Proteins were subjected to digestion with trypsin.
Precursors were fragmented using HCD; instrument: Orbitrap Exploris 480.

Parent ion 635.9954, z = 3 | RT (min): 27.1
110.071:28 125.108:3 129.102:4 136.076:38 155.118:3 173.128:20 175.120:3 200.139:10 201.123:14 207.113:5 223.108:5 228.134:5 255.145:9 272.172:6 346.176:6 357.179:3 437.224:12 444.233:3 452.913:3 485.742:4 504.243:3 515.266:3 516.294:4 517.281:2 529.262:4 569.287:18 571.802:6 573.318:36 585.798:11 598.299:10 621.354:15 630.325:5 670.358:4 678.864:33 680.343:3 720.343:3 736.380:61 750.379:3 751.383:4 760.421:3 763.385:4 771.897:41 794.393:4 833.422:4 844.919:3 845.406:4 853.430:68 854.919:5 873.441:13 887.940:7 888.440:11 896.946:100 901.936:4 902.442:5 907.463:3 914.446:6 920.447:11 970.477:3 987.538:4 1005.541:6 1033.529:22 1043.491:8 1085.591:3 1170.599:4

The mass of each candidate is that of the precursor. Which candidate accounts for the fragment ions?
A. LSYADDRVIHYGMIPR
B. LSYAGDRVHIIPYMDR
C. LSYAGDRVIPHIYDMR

Chosen: A (LSYADDRVIHYGMIPR).

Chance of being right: 99%
Fragment ions:
mz,ion
110.071,imm. H
136.076,imm. Y
173.128,a2
175.120,y1
201.123,b2
255.145,y2-NH3
272.172,y2
346.176,b3-H2O
437.224,y7++
516.294,y4
569.287,y14+++
573.318,y5
585.798,b10++
598.299,y15+++
621.354,y10++
630.325,precursor-NH3+++
670.358,y11-NH3++
678.864,y11++
736.380,y6
763.385,y13-NH3++
771.897,y13++
844.919,y14-NH3++
853.430,y14++
873.441,y7
887.940,y15-H2O++
888.440,y15-NH3++
896.946,y15++
902.442,b8-H2O
920.447,b8
1005.541,a9
1033.529,b9
1085.591,y9
1170.599,b10